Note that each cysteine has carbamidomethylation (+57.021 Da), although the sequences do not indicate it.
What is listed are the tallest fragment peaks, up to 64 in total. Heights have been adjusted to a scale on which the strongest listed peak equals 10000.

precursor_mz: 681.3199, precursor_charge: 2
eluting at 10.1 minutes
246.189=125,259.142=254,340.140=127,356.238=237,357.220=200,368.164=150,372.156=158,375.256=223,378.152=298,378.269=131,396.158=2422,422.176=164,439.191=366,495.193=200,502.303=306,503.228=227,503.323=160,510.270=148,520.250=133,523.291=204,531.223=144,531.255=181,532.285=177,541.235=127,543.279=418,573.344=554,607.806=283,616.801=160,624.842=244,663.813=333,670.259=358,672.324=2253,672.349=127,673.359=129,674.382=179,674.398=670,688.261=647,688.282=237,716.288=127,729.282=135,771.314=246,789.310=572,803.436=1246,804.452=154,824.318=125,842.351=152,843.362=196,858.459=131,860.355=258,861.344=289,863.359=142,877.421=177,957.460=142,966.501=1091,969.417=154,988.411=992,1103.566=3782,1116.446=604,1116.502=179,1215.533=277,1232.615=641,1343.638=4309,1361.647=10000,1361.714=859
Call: EEHYETAQQVK (confidence 99%)
Modified residues: none | Bonds covered: 10 of 10 | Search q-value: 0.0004 | Species: Arabidopsis thaliana | Peptide ends: one end was not made by the enzyme | Order not fixed by the main ion series: none
Interpreted peaks:
- parent, 1361.647
- y9, 1103.566
- b3, 396.158
- parent-H2O++, 672.324
- y7, 803.436
- y8, 966.501
- b8, 988.411
- b5, 688.261
- y10, 1232.615
- b9, 1116.446
- b6, 789.310
- y5, 573.344
- y9-H2O++, 543.279
- b5-H2O, 670.259
- y4, 502.303
- b3-H2O, 378.152
- y10-H2O++, 607.806
- b10, 1215.533
- b7, 860.355
- b6-H2O, 771.314
- y3-NH3, 357.220
- y6, 674.382
- y10++, 616.801
- b7-H2O, 842.351
- a3, 368.164
- internal HYET, 531.223
- y2, 246.189

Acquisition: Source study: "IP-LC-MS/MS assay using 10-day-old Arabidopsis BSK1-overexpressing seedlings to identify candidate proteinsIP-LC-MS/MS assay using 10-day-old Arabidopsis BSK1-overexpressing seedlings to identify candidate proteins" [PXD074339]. Source organism: Arabidopsis thaliana. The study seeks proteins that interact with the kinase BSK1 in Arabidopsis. Enzyme used for proteolysis: trypsin. MS2 spectra: CID, acquired on timsTOF Pro.